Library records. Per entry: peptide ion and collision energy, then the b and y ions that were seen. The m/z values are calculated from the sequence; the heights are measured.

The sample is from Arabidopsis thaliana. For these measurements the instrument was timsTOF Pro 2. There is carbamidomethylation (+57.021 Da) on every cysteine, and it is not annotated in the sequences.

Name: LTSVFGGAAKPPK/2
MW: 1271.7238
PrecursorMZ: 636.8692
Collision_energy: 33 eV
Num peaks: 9
341.218 921 y3
548.308 999 b5
668.409 267 y7
725.430 70 y8
733.388 422 b8
872.499 577 y9
971.567 267 y10
1029.573 281 b11
1058.599 654 y11

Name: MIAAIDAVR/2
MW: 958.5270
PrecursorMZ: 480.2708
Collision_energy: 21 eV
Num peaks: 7
245.132 441 b2
345.224 133 y3
460.251 250 y4
573.336 266 y5
644.373 340 y6
715.410 999 y7
828.494 230 y8

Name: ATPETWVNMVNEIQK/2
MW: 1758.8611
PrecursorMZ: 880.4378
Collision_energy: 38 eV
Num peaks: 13
275.171 729 y2
500.235 648 b5
631.341 412 y5
686.314 432 b6
730.409 682 y6
785.383 236 b7
861.450 695 y7
975.493 999 y8
1030.466 452 b9
1074.561 621 y9
1129.535 405 b10
1260.641 74 y10
1587.784 277 y13

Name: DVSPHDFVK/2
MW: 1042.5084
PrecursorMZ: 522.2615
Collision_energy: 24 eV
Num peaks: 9
302.135 999 b3
393.250 898 y3
508.277 571 y4
645.336 554 y5
651.273 260 b6
742.388 613 y6
798.342 554 b7
829.420 873 y7
897.410 395 b8

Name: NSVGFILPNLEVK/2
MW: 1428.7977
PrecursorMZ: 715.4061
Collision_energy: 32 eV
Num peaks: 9
301.151 555 b3
358.172 999 b4
618.325 414 b6
699.404 681 y6
731.409 459 b7
812.488 910 y7
925.572 296 y8
1129.662 185 y10
1228.730 437 y11